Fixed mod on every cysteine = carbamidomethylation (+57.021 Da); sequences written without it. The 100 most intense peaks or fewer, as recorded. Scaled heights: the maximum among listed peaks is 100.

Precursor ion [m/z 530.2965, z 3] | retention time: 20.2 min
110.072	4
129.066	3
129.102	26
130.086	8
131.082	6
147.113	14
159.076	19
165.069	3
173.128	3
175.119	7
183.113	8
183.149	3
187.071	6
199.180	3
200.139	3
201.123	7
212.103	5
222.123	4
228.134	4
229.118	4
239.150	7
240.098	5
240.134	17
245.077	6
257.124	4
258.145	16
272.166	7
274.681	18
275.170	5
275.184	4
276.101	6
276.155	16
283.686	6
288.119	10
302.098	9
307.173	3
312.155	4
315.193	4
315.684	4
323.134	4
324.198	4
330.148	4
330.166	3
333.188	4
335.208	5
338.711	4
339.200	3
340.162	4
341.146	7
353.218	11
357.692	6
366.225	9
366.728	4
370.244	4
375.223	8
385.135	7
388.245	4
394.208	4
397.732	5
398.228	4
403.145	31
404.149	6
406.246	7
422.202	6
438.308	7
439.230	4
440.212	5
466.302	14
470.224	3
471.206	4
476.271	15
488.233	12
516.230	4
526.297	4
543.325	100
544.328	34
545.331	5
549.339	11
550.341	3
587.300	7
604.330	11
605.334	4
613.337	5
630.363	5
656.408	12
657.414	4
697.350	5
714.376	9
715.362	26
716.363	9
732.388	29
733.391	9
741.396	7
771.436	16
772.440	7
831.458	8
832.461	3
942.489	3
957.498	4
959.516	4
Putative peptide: QKLIM[Oxidation]QVQQTVEK - high, 99%
Mods: oxidation on M5 | Formula: C68H121N19O22S | Calculated mass: 1587.8654 Da | Share of listed intensity explained: 37% | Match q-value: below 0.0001 | Protein: Chaperone protein skp (VSAL_I2418, B6EK48) | Position in protein: 125-137 | Protein's organism: Aliivibrio salmonicida
Assigned peaks: 129.10: y1-H2O, 130.09: y1-NH3, 147.11: y1, 239.15: b2-H2O, 240.13: b2-NH3, 258.15: y2-H2O, 276.16: y2, 307.17: b5-NH3(2+), 312.16: int TVE-H2O, 315.68: b5(2+), 330.17: int TVE, 353.22: b3-NH3, 357.69: y6-H2O(2+), 370.24: b3, 375.22: y3, 466.30: b4-NH3, 476.27: y4, 587.30: y5-NH3, 604.33: y5, 605.33: y5 isotope, 613.34: b5-NH3, 630.36: b5, 714.38: y6-H2O, 715.36: y6-NH3, 716.36: y6-NH3 isotope, 732.39: y6, 733.39: y6 isotope, 741.40: b6-NH3, 831.46: y7, 832.46: y7 isotope, 942.49: y8-NH3, 959.52: y8
Probably mixed in: TGEDIPISAR/2 at m/z 529.78, with 159.08: b2, 175.12: y1, 288.12: b3, 333.19: y3, 403.15: b4, 516.23: b5, 543.33: y5, 656.41: y6, 771.44: y7, 957.50: y9

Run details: Organism(s): Aliivibrio salmonicida LFI1238. Sample details: strain: LFI1238; medium: minimal medium with 1% beta-chitin as sole carbon source; time: mid-exponential phase. Proteins were proteolysed with trypsin. Precursors were fragmented using HCD; instrument: Q Exactive.